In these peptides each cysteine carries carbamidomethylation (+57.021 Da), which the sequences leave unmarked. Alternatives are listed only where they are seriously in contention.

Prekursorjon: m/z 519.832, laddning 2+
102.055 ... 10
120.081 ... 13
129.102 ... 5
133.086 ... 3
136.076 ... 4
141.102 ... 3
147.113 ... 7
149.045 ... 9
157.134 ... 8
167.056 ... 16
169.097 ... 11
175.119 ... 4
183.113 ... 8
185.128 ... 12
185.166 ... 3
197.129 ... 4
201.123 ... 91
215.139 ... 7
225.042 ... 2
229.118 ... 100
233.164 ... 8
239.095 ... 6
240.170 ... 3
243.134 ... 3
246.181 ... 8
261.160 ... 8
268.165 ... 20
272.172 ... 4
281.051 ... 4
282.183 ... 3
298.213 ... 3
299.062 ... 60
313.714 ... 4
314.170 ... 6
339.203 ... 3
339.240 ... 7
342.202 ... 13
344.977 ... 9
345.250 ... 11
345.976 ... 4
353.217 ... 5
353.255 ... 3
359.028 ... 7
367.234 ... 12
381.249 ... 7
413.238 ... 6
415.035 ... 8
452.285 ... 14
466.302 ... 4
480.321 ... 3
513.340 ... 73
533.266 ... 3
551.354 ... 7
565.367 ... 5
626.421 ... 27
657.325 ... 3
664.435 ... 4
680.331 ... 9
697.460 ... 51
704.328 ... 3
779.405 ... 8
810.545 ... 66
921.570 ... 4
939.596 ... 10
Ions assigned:
| m/z | ion |
|---|---|
| 102.06 | imm(E) |
| 129.10 | y1-H2O |
| 141.10 | PA-CO internal |
| 147.11 | y1 |
| 157.13 | LA-CO internal |
| 169.10 | PA internal |
| 185.13 | LA internal |
| 201.12 | a2 |
| 215.14 | EL-CO internal |
| 229.12 | b2 |
| 243.13 | EL internal |
| 246.18 | y2 |
| 268.17 | PAV internal |
| 282.18 | ALP internal |
| 298.21 | LAL internal |
| 313.71 | y6++ |
| 314.17 | ELA internal |
| 342.20 | b3 |
| 345.25 | y3 |
| 353.22 | ALPA internal |
| 367.23 | PAVV internal |
| 381.25 | LPAV internal |
| 413.24 | b4 |
| 513.34 | y5 |
| 626.42 | y6 |
| 697.46 | y7 |
| 810.55 | y8 |
| 921.57 | y9-H2O |
| 939.60 | y9 |
Best hit: VELALPAVVK (very strong, 99%)
Mods: none | Molecular formula: C49H87N11O13 | Intensity explained: 69% | Cleavages seen: 8 of 9 | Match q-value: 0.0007 | Precursor neutral mass: 1037.649 Da

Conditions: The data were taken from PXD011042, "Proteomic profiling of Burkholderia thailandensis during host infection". Species in the dataset: Homo sapiens and Burkholderia thailandensis. The study applies BONCAT labelling (azidonorleucine incorporated through an engineered methionyl-tRNA synthetase, then biotin click chemistry and streptavidin enrichment) to Burkholderia thailandensis. It profiles the bacterial proteome during infection of A549 human lung epithelial cells and compares it with bacterial monoculture in LB. Input lysates and enriched eluates were analysed, with three biological replicates per condition for the quantitative comparison. enzyme=trypsin. MS used: Q Exactive.